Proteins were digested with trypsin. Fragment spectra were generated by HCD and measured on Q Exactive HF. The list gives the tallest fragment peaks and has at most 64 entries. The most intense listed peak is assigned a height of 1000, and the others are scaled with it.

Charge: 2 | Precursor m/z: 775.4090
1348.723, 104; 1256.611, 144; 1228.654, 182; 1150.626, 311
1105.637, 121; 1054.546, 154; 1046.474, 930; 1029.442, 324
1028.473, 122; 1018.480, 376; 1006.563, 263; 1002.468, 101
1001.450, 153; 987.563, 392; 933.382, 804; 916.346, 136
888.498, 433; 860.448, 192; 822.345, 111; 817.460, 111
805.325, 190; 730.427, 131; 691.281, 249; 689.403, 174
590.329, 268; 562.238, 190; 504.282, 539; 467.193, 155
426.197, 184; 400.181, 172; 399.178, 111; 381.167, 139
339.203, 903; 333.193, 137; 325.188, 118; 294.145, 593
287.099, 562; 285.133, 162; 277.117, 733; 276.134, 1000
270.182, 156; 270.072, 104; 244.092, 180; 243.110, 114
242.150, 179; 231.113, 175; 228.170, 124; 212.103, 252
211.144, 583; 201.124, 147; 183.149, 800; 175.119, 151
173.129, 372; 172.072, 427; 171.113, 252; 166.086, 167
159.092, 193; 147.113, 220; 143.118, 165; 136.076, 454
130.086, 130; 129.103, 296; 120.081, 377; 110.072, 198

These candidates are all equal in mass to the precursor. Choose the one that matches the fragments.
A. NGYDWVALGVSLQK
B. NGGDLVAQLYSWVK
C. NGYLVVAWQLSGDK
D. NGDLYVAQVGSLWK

Result: D, NGDLYVAQVGSLWK. Matching the b and y ions to the spectrum gives 2 for A, 2 for B, 2 for C and 11 for D.

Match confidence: 0.90
Peak annotations: {"287.099": "b3", "136.076": "imm Y", "888.498": "y8", "172.072": "b2", "987.563": "y9", "1150.626": "y10", "129.103": "y1-H2O", "590.329": "y5", "147.113": "y1", "159.092": "imm W", "689.403": "y6", "400.181": "b4", "333.193": "y2", "130.086": "y1-NH3", "817.460": "y7", "270.072": "b3-NH3"}